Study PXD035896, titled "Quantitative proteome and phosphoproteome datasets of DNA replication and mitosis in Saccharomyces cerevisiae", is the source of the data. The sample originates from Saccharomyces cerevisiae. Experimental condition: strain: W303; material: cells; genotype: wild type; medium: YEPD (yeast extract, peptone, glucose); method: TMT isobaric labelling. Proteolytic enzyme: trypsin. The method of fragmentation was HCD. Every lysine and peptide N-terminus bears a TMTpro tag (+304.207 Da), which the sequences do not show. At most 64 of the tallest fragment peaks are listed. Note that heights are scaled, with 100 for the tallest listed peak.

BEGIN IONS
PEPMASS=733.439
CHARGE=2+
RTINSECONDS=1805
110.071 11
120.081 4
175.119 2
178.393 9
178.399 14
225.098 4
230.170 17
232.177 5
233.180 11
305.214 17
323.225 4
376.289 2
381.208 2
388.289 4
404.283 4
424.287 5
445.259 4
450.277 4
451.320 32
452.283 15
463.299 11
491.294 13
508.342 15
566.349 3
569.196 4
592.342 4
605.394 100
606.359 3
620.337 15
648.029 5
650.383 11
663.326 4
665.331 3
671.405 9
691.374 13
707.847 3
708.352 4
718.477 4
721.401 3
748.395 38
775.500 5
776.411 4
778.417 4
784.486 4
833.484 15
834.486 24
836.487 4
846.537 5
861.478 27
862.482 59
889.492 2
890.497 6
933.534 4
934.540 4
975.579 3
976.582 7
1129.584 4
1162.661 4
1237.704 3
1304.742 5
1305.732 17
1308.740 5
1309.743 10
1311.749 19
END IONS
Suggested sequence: WEAGIPGK (99%)
Modifications: only the fixed ones; Molecular formula: C56[13C]14H110N12[15N]4O17; Intensity explained: 47%; Cleavages seen: 7 of 7; Neutral mass: 1464.863 Da; Residues whose order the peaks leave open: none
Fragment ions: 451.320 = y1 | 508.342 = y2 | 605.394 = y3 | 718.477 = y4 | 775.500 = y5 | 846.537 = y6 | 975.579 = y7 | 491.294 = b1 | 620.337 = b2 | 691.374 = b3 | 748.395 = b4 | 861.478 = b5 | 463.299 = a1 | 592.342 = a2 | 833.484 = a5 | 305.214 = cleaved tag
Another precursor seems to contribute: FPTPVSHNDDLYGK, 3+, precursor 733.40. Ions: 650.383 = b3 | 671.405 = y3 | 784.486 = y4 | 933.534 = b6